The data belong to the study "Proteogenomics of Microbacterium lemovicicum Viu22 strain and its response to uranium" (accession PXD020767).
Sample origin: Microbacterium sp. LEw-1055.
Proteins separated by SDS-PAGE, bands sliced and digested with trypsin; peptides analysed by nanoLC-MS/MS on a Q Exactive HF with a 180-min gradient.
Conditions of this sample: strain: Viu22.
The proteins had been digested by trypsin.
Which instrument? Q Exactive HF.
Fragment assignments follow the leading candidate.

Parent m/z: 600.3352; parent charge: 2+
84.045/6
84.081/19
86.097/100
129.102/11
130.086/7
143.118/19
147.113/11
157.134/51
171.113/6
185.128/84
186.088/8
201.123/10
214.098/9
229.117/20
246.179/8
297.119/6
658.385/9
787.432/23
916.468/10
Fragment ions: 147.113 = y1+ +K, 246.179 = y2+ +V, 658.385 = y6+, 787.432 = y7+ +E, 916.468 = y8+ +E, 185.128 = b2+ +LA, 129.102 = y1-H2O+, 130.086 = y1-NH3+, 157.134 = a2+, 143.118 = int AV-CO, 171.113 = int AV, 186.088 = int GQ, 201.123 = int VE-CO, 229.117 = int VE, 84.045 = immonium E-H2O, 84.081 = immonium K-NH3, 86.097 = immonium L/I
Proposed sequence: LAVEEGQQVVK - 99%
Modifications: none
Formula: C52H90N14O18
Monoisotopic mass: 1198.6558 Da
Mass error: +0.1 ppm
Intensity explained: 96%
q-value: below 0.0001